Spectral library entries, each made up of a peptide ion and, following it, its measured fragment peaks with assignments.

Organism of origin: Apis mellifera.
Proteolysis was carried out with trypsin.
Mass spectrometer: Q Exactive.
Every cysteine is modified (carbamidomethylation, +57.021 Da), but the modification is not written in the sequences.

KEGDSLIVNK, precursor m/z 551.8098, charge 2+
• 129.10 → 1000 [y1-H2O],
• 686.35 → 634,
• 743.39 → 357 [b7],
• 261.16 → 348 [y2],
• 845.47 → 333 [y8],
• 147.11 → 302 [y1],
• 300.08 → 273,
• 226.12 → 272,
• 630.31 → 269 [b6],
• 130.09 → 230 [y1-NH3],
• 199.85 → 215,
• 360.23 → 195 [y3],
• 974.51 → 180 [y9],
• 244.13 → 165 [y2-NH3],
• 1102.61 → 120 [prec],
• 715.39 → 105,
• 842.46 → 101 [b8],
• 484.20 → 100,
• 602.31 → 99 [a6],
• 486.25 → 99,
• 604.31 → 98,
• 282.07 → 97,
• 629.32 → 96,
• 787.43 → 95,
• 175.12 → 93,
• 240.13 → 93 [b2-H2O],
• 373.17 → 91 [internal GDSL],
• 209.09 → 89,
• 290.10 → 80,
• 110.07 → 79,
• 355.16 → 77,
• 473.31 → 75 [y4],
• 275.17 → 74,
• 318.09 → 72,
• 129.07 → 71,
• 726.37 → 70 [b7-NH3],
• 240.10 → 68,
• 143.12 → 66,
• 404.21 → 65,
• 786.40 → 65
Probability correct: 0.98

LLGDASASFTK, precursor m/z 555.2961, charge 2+
• 883.42 → 1000 [y9],
• 129.10 → 814 [y1-H2O],
• 199.18 → 674 [a2],
• 215.14 → 410,
• 200.79 → 374,
• 120.08 → 328 [Imm-F],
• 201.12 → 310,
• 711.36 → 282 [y7],
• 147.11 → 259 [y1],
• 243.13 → 245,
• 136.08 → 218,
• 130.09 → 208 [y1-NH3],
• 175.12 → 178,
• 240.10 → 178,
• 341.15 → 176,
• 482.26 → 176 [y4],
• 996.51 → 164 [y10],
• 213.09 → 159,
• 129.07 → 131,
• 227.18 → 121 [b2],
• 248.16 → 117 [y2],
• 276.17 → 116,
• 173.13 → 114,
• 1090.58 → 103,
• 244.09 → 100 [internal GDA],
• 650.38 → 97,
• 178.05 → 96,
• 640.33 → 81 [y6],
• 826.39 → 79 [y8],
• 865.40 → 74 [y9-H2O],
• 459.22 → 68,
• 357.18 → 68 [internal LGDA],
• 993.55 → 65,
• 141.10 → 62,
• 275.21 → 62,
• 241.08 → 61,
• 545.80 → 61,
• 229.12 → 57,
• 569.26 → 56,
• 183.11 → 55
Probability correct: 0.99